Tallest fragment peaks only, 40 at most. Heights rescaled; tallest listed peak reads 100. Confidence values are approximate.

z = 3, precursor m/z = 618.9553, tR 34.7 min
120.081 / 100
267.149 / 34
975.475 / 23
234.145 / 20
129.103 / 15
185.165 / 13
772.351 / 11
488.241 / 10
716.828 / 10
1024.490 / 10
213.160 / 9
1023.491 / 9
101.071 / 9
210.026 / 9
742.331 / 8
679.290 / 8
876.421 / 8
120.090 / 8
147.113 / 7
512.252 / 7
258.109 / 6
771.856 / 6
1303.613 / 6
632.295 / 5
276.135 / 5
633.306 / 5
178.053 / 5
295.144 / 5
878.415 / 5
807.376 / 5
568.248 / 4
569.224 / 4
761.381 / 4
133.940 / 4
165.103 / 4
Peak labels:
* 147.113 = y1
* 234.145 = y2
* 679.290 = y6
* 878.415 = y8
* 975.475 = y9
* 488.241 = y9++
* 1303.613 = y12
* 716.828 = y13++
* 295.144 = b2
* 129.103 = y1-H2O
* 771.856 = y14-H2O++
* 772.351 = y14-NH3++
* 633.306 = b5-H2O
* 267.149 = a2
* 258.109 = internal QE
* 276.135 = internal FQ
* 101.071 = Q immonium
* 120.081 = F immonium
Plausible peptides:
* FFQEVNDPAKNDTDSK | 0.99
Formula: C80H119N21O30; Mass error: +0.5 ppm; Intensity explained: 71%; Bond coverage: 8 of 15; Order taken from the database: V5-D7, A9-K10, N11-D14

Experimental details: Enzyme: trypsin. Mass spectrometer: Q Exactive. Fragmentation method: HCD.